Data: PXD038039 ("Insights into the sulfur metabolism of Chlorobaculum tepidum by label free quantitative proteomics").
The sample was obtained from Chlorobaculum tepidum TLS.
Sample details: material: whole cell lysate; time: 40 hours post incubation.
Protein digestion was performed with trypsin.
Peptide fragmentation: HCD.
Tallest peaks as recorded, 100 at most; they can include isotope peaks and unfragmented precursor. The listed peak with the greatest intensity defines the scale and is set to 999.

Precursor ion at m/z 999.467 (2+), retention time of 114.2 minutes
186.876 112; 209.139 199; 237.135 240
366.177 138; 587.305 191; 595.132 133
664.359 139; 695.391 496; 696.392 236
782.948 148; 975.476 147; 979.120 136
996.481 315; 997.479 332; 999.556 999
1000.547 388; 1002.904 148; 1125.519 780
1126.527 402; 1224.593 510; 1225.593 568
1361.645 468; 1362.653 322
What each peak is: y5 = 695.391 | y8 = 996.481 | y9 = 1125.519 | y10 = 1224.593 | y11 = 1361.645 | internal-VH-CO = 209.139 | internal-VH = 237.135 | internal-EVH = 366.177 | y5 M+1 = 696.392 | y8 M+1 = 997.479 | y9 M+1 = 1126.527 | y10 M+1 = 1225.593 | y11 M+1 = 1362.653
Candidates:
#1 YSGTEVHVEGEDYLIMR 90%
Matched intensity: 66%; Bonds covered: 5 of 16; Neutral mass: 1996.919 Da; Order not shown by the fragments: Y1-V6, G10-D12, Y13-R17